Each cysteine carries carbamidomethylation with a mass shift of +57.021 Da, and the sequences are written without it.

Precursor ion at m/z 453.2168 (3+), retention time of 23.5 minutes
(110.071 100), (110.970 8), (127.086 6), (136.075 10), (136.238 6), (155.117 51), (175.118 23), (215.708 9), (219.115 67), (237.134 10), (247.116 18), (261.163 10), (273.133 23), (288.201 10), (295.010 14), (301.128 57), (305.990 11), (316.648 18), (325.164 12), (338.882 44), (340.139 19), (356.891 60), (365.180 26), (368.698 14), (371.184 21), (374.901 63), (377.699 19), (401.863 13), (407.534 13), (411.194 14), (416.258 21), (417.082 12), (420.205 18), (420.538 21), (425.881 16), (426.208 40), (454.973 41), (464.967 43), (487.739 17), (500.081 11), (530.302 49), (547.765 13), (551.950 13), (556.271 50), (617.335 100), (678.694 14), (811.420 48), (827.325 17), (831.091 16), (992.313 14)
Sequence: M(ox)VHYGHSNQLR
Posterior probability: 99%
Also possible: -
Chemical formula: C57H88N20O17S
Calculated monoisotopic mass: 1356.6357 Da
Precursor mass error: -5.2 ppm
Intensity explained: 48%
Bonds covered: 9 of 10
Protein match: Ethanolamine-phosphate cytidylyltransferase (PCYT2, Q99447)
Position in protein: 33-43
Residues whose order the peaks leave open: M1-V2
Peak annotations:
ion	m/z
y1	175.12
y2	288.20
y3	416.26
y4	530.30
y5	617.34
y6^2	377.70
y7	811.42
y8^2	487.74
y9^2	556.27
y9^3	371.18
y6-H2O^2	368.70
a2	219.12
internal VH	237.13
internal HY-CO	273.13
internal HY	301.13
immonium H	110.07
immonium Y	136.08

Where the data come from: In terms of species, the sample is from Homo sapiens. Fragmentation was done with HCD.